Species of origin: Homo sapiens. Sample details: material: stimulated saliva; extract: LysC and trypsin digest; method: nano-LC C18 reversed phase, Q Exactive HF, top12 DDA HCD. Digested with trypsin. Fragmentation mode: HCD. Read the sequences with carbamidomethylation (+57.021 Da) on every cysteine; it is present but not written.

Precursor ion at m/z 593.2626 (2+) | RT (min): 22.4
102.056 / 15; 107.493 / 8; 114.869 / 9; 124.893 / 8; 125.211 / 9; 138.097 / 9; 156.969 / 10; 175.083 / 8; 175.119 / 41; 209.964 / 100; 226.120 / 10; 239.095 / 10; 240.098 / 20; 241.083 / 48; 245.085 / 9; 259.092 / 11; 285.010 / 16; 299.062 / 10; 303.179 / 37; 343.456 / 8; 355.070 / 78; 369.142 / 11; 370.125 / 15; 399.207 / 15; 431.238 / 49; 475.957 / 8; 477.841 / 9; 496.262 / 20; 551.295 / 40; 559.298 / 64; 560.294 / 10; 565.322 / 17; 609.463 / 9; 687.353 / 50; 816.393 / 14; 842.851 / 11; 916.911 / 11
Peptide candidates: {"[-17.0265]-QEEEQQQQR": 0.99}
Elemental formula: C46H72N16O21
Calculated monoisotopic mass: 1184.5058 Da
Error: +4.1 ppm
Share of listed intensity explained: 40%
Cleavages seen: 7 of 8
Residues the ladder does not order: Q1-E2
Matched peaks: 102.06 = immonium E, 175.12 = y1, 241.08 = b2, 303.18 = y2, 370.13 = b3, 431.24 = y3, 559.30 = y4, 687.35 = y5, 816.39 = y6